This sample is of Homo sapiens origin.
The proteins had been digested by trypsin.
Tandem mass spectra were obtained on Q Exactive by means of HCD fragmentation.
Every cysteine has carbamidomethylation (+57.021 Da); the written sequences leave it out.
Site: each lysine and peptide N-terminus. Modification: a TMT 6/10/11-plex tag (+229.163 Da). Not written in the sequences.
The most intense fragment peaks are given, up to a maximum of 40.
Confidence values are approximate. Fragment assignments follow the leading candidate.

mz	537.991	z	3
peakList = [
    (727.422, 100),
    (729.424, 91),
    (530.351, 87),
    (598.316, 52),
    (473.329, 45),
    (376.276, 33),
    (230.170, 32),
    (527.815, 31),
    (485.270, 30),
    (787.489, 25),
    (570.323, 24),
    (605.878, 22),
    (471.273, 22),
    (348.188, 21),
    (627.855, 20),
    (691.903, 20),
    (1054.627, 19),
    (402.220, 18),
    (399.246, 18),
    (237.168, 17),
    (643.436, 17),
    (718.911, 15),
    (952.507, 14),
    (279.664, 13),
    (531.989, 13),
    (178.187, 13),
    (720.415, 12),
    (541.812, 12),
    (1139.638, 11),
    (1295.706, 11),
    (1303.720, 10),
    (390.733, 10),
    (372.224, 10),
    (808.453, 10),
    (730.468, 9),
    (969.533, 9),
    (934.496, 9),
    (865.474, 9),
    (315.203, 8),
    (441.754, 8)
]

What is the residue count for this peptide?
Residues: 12.

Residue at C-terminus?
Lysine, i.e. K.

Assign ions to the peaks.
376.28 (y(1)), 473.33 (y(2)), 237.17 (y(2) 2+), 530.35 (y(3)), 643.44 (y(4)), 730.47 (y(5)), 787.49 (y(6)), 605.88 (y(10) 2+), 402.22 (b(2)), 279.66 (b(3) 2+), 441.75 (b(7) 2+), 969.53 (b(8)), 485.27 (b(8) 2+), 541.81 (b(9) 2+), 1139.64 (b(10)), 570.32 (b(10) 2+), 598.32 (b(4)-NH3), 348.19 (b(5)-NH3 2+), 808.45 (b(6)-NH3), 865.47 (b(7)-NH3), 952.51 (b(8)-NH3), 531.99 (precursor-H2O 3+), 230.17 (intact tag)

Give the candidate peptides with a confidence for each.
GDRGPIGSIGPK - 99%

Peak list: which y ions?
y1, y2, y3, y4, y5, y6 and y10.

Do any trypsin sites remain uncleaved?
1, on the C-terminal side of R3.

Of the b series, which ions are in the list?
b2, b3, b7, b8, b9 and b10.